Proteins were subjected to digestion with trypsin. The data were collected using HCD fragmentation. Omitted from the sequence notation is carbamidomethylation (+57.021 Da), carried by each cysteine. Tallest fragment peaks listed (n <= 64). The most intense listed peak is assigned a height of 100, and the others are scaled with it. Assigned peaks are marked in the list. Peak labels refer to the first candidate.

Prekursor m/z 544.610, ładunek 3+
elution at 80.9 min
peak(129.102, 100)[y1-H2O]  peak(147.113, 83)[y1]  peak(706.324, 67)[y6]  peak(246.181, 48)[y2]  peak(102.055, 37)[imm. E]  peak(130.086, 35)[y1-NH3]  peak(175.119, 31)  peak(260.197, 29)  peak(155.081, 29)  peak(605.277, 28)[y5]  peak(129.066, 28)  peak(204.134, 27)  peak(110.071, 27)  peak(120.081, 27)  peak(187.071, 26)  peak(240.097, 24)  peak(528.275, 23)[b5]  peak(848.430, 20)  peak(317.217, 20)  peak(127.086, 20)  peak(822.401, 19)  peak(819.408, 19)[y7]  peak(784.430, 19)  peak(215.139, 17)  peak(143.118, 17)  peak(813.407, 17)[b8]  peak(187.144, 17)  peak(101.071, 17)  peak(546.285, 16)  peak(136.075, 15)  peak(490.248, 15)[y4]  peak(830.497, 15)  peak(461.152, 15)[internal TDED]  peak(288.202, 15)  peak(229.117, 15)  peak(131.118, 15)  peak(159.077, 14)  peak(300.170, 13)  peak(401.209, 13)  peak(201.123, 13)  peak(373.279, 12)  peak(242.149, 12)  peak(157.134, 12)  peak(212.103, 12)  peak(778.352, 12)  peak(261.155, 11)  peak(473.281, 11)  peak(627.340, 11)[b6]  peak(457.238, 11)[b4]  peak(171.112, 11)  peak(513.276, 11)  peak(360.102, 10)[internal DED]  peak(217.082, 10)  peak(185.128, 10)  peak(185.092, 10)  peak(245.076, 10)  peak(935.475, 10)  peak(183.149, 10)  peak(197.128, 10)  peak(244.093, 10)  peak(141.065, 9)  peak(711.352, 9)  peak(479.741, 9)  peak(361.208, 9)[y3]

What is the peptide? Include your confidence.
DNKVAVGELTDEDVK (99%)

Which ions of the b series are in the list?
b4, b5, b6 and b8.

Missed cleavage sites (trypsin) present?
1, C-terminal to K3.